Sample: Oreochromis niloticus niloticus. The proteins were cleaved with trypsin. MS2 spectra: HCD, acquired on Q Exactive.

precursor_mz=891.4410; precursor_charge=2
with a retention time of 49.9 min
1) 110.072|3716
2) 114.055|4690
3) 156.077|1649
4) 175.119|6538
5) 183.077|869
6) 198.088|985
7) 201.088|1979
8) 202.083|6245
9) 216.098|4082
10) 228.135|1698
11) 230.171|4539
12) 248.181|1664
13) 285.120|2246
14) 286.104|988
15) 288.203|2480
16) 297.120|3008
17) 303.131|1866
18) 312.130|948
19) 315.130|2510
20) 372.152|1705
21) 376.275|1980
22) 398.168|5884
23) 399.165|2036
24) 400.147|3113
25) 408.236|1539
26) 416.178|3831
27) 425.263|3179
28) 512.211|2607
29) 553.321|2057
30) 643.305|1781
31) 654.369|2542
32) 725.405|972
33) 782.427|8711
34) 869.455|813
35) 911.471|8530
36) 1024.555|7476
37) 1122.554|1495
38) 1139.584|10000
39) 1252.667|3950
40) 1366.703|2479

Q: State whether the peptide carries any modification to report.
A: Yes. Mods: acetylation on the N-terminus.

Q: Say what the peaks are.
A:
mz,ion
175.119,y1
288.203,y2
425.263,y3
553.321,y4
654.369,y5
725.405,y6
782.427,y7
911.471,y8
1024.555,y9
1139.584,y10
1252.667,y11
1366.703,y12
114.055,b1
201.088,b2
315.130,b3
416.178,b4
643.305,b6
408.236,y3-17
1122.554,y10-17
183.077,b2-18
297.120,b3-18
398.168,b4-18
512.211,b5-18
198.088,internal-NT-18
202.083,internal-SN
216.098,internal-NT
228.135,internal-NI
285.120,internal-SNT-18
303.131,internal-SNT
110.072,imm H

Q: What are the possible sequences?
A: [+42.0106]-ASNTNIDIEGATQHLR (prob. 99%)

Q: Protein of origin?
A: Enhancer of mRNA-decapping protein 4 (EDC4, I3JYP3), residues 2 to 17.

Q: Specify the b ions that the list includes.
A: b1, b2, b3, b4 and b6.

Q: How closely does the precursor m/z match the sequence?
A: -1.7 ppm, based on a calculated m/z of 891.4425.

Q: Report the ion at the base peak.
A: The ion y10 gives the peak at m/z 1139.584; it corresponds to the last 10 residues (DIEGATQHLR), charge 1+.